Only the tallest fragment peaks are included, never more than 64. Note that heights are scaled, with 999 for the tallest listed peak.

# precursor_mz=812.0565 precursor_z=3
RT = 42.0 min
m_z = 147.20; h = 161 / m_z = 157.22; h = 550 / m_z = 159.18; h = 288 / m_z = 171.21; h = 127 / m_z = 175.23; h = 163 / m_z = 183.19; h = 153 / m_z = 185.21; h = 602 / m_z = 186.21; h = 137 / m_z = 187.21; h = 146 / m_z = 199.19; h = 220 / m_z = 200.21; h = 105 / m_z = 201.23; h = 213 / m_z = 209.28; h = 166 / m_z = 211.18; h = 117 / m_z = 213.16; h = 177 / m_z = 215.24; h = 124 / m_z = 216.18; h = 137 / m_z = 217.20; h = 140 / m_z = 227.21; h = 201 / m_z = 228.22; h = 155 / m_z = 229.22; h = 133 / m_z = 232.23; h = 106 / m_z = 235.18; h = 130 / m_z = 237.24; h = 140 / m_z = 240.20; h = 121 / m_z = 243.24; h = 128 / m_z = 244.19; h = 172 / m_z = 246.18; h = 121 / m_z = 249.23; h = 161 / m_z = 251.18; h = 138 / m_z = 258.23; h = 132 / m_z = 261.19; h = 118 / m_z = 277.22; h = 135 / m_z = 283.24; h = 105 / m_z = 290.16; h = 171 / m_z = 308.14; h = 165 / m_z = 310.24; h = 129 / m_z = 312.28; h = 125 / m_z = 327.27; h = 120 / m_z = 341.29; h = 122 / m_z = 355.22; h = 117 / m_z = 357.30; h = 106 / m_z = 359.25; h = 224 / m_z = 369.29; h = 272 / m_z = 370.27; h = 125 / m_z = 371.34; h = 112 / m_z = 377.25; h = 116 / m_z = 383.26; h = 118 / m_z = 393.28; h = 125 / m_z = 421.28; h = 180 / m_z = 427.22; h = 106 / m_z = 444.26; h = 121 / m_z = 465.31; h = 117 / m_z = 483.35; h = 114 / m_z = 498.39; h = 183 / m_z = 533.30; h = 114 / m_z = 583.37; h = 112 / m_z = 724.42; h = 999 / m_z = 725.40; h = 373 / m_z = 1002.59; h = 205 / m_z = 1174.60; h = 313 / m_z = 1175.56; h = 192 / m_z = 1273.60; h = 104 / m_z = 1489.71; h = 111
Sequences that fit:
1. ALLGSYLVQSEVGDYDPEEHGR (0.99)
PTMs: none; Precursor error: +1.2 ppm
Labelled peaks: 157.22 is a2 or y1-H2O; 175.23 is y1; 185.21 is b2; 215.24 is y2-NH3; 232.23 is y2; 355.22 is b4; 369.29 is y3; 498.39 is y4; 724.42 is y6; 725.40 is y6 isotope; 1002.59 is y8; 1174.60 is y10; 1175.56 is y10 isotope; 1273.60 is y11; 1489.71 is y13

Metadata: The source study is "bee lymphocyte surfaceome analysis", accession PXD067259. The sample under study is from Apis mellifera. The sample: material: hemocytes; extract: cell-surface tryptic shaving peptides. Enzyme used for proteolysis: trypsin. How were the spectra acquired? On Orbitrap Exploris 240, using HCD. Fragment m/z values are accurate only to about 0.5.